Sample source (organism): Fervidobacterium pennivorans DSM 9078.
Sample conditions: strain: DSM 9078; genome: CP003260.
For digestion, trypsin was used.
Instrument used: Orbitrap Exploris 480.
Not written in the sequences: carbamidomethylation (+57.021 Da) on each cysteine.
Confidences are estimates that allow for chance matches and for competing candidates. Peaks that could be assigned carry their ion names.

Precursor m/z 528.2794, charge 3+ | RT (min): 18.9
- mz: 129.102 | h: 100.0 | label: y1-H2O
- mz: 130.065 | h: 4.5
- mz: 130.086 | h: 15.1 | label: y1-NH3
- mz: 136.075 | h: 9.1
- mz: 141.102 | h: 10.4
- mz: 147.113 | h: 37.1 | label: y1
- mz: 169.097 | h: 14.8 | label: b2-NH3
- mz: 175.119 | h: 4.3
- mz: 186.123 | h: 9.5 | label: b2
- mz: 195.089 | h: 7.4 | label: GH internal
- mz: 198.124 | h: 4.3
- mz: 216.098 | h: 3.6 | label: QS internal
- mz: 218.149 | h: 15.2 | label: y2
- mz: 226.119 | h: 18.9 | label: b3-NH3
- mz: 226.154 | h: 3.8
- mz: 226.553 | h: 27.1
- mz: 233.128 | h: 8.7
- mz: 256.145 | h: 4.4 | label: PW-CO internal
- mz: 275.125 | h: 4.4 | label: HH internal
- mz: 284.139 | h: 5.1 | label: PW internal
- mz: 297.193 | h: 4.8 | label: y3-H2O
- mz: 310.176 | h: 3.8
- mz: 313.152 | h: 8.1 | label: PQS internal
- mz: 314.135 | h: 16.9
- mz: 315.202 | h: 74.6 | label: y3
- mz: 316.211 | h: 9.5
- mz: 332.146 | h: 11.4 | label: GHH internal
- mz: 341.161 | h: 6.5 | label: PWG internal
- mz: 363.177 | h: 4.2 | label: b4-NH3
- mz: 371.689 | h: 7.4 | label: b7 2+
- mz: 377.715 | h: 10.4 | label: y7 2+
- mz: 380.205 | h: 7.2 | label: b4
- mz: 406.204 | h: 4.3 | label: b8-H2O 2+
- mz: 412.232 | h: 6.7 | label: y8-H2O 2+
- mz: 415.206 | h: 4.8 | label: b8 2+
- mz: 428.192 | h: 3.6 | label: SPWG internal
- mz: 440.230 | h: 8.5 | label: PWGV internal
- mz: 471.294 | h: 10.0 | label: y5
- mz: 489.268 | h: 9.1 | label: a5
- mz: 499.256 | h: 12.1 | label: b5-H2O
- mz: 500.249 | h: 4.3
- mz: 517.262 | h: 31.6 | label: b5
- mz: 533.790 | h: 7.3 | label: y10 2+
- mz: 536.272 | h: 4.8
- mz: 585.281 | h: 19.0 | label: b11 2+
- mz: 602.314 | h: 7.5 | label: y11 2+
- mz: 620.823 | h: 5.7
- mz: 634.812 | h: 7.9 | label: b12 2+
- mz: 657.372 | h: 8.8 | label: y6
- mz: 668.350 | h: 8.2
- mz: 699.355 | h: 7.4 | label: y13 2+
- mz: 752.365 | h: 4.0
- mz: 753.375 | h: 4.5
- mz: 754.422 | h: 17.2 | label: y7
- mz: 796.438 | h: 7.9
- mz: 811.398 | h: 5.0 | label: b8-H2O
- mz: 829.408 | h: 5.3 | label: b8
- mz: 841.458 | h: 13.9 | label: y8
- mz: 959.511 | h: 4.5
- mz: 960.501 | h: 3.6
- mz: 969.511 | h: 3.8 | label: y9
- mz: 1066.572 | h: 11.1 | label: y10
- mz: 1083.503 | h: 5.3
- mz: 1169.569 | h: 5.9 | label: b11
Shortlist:
1) GKGHHPQSPWGVPAK (prob. 0.99)
Modifications: none
Monoisotopic mass: 1581.8164 Da
Precursor error: -0.0 ppm
Cleavages seen: 12 of 14
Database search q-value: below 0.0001
Protein match: Large ribosomal subunit protein uL2 (rplB, H9UD94)
Stretches of unproven order: G1-K2, G3-H4